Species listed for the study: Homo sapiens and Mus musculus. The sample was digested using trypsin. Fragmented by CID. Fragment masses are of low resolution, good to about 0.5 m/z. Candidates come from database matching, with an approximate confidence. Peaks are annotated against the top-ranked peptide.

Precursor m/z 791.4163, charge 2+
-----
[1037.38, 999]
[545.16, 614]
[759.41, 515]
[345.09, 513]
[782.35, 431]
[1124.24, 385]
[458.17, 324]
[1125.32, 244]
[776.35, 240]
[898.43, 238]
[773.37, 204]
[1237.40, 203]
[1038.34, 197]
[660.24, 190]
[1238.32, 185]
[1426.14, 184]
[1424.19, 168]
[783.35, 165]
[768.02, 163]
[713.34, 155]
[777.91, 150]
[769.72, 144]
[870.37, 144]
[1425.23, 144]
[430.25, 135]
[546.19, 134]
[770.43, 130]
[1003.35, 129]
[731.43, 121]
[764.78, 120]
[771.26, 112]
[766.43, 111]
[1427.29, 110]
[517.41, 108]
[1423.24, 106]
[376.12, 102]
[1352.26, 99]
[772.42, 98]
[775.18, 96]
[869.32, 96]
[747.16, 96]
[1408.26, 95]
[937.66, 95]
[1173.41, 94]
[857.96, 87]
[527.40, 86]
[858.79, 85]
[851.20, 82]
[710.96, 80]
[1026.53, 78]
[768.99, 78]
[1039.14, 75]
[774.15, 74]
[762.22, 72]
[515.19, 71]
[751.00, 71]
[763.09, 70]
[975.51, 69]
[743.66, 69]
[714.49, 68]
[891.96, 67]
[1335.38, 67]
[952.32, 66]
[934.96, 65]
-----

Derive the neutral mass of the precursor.
1580.818 Da, the result of (m/z minus 1.00728) times 2.

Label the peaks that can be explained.
- 869.32: y7
- 1037.38: y9 +PA
- 1124.24: y10 +S
- 1237.40: y11 +L
- 345.09: b1 +[TMT6plex]-D
- 458.17: b2 +L
- 545.16: b3 +S
- 713.34: b5 +PA
- 770.43: b6 +G
- 898.43: b7 +Q
- 1026.53: b8 +Q
- 1173.41: b9 +F
- 430.25: a2
- 870.37: a7
- 782.35: precursor-H2O++
- 546.19: b3 isotope
- 714.49: b5 isotope
- 1038.34: y9 isotope
- 1125.32: y10 isotope
- 1238.32: y11 isotope

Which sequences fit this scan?
[TMT6plex]-DLSPAGQQFSFR
Match probability: 99%
Runners-up: none

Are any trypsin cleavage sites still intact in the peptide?
There are none.

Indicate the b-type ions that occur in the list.
b1, b2, b3, b5, b6, b7, b8 and b9.

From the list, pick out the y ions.
y7, y9, y10 and y11.